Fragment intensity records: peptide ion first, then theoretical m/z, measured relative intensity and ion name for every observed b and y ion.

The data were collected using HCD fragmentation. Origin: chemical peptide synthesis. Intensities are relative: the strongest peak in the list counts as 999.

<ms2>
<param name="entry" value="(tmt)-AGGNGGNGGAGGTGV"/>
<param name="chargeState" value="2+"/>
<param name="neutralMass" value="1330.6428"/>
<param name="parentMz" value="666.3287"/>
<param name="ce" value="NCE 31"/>
<peak_mz>118.09 175.11 276.16 390.20 529.29 586.31 643.34 757.38 814.40 871.42 942.46 999.48 1056.50</peak_mz>
<relInt>50 290 260 120 120 120 140 410 250 539 999 340 380</relInt>
<label>"y1" "y2" "y3" "y5" "b4" "b5" "b6" "b7" "b8" "b9" "b10" "b11" "b12"</label>
</ms2>

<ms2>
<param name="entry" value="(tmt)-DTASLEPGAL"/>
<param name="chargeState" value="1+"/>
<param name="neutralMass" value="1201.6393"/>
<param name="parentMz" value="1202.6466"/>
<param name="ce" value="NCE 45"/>
<peak_mz>132.10 203.14 260.16 345.20 357.21 446.24 517.28 604.31 717.40 846.44</peak_mz>
<relInt>60 30 10 999 30 699 639 589 50 10</relInt>
<label>"y1" "y2" "y3" "b1" "y4" "b2" "b3" "b4" "b5" "b6"</label>
</ms2>

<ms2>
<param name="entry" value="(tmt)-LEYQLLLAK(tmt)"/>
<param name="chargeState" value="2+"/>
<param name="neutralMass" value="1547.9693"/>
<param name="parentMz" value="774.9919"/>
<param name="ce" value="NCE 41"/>
<peak_mz>343.25 376.28 447.31 472.30 560.40 635.36 673.48 763.42 786.57 876.50 914.62 989.59 1077.69 1102.67 1173.71 1206.73</peak_mz>
<relInt>490 599 519 849 400 390 300 999 200 649 80 410 70 140 60 50</relInt>
<label>"b1" "y1" "y2" "b2" "y3" "b3" "y4" "b4" "y5" "b5" "y6" "b6" "y7" "b7" "b8" "y8"</label>
</ms2>

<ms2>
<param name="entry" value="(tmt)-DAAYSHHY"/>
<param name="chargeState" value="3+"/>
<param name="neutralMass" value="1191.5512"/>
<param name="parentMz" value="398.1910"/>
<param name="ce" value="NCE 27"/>
<peak_mz>182.08 272.12 319.14 345.20 353.65 416.23 456.20 487.27 506.25 543.23 650.33 706.29 874.43</peak_mz>
<relInt>160 50 480 140 70 729 110 999 70 380 110 200 90</relInt>
<label>"y1" "y4²⁺" "y2" "b1" "y5²⁺" "b2" "y3" "b3" "b7²⁺" "y4" "b4" "y5" "b6"</label>
</ms2>

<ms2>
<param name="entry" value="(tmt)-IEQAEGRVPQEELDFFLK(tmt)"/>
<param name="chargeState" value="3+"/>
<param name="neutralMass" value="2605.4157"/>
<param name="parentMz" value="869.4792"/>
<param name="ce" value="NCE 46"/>
<peak_mz>343.25 376.28 472.30 489.36 507.28 600.36 636.43 669.37 671.39 733.89 783.50 798.41 800.44 854.96 857.46 875.49 898.52 912.47 968.52 1013.56</peak_mz>
<relInt>749 999 729 380 190 529 210 20 330 60 170 60 270 30 170 70 60 190 130 50</relInt>
<label>"b1" "y1" "b2" "y2" "b7²⁺" "b3" "y3" "b10²⁺" "b4" "b11²⁺" "y4" "b12²⁺" "b5" "b13²⁺" "b6" "y12²⁺" "y5" "b14²⁺" "y14²⁺" "b7"</label>
</ms2>

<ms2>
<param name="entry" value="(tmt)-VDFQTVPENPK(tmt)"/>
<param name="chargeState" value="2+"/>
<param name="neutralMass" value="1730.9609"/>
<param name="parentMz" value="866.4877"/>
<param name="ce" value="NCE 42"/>
<peak_mz>329.24 376.28 444.27 473.33 587.37 591.33 716.41 719.39 813.47 820.44 912.54 919.51</peak_mz>
<relInt>320 280 999 919 120 190 20 310 220 210 20 50</relInt>
<label>"b1" "y1" "b2" "y2" "y3" "b3" "y4" "b4" "y5" "b5" "y6" "b6"</label>
</ms2>

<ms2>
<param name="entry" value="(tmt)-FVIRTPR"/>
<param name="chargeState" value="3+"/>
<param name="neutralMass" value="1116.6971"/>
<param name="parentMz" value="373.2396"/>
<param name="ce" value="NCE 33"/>
<peak_mz>136.59 175.12 187.11 265.16 272.17 321.71 371.24 377.24 423.77 476.31 589.39 642.40 741.47</peak_mz>
<relInt>20 320 10 30 320 40 200 779 150 999 130 10 20</relInt>
<label>"y2²⁺" "y1" "y3²⁺" "y4²⁺" "y2" "y5²⁺" "y6²⁺" "b1" "b5²⁺" "b2" "b3" "y5" "y6"</label>
</ms2>

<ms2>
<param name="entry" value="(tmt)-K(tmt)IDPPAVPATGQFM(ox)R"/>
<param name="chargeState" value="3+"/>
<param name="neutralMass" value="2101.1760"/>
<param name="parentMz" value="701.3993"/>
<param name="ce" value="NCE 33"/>
<peak_mz>294.22 350.76 408.27 456.80 462.22 505.33 540.84 590.38 815.54 923.44 1287.65</peak_mz>
<relInt>10 10 999 30 20 10 50 40 50 30 30</relInt>
<label>"b1²⁺" "b2²⁺" "b3²⁺" "b4²⁺" "y8²⁺" "b5²⁺" "b6²⁺" "b7²⁺" "b3" "y8" "y12"</label>
</ms2>

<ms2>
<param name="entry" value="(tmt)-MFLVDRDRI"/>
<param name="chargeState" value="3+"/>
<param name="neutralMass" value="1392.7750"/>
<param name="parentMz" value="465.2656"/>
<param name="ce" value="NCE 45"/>
<peak_mz>280.17 288.20 337.68 361.21 387.22 403.23 443.76 508.28 517.29 559.33 621.36 674.36 720.43 835.46</peak_mz>
<relInt>869 450 30 999 10 100 30 869 80 30 200 10 30 40</relInt>
<label>"y4²⁺" "y2" "y5²⁺" "b1" "y6²⁺" "y3" "y7²⁺" "b2" "y8²⁺" "y4" "b3" "y5" "b4" "b5"</label>
</ms2>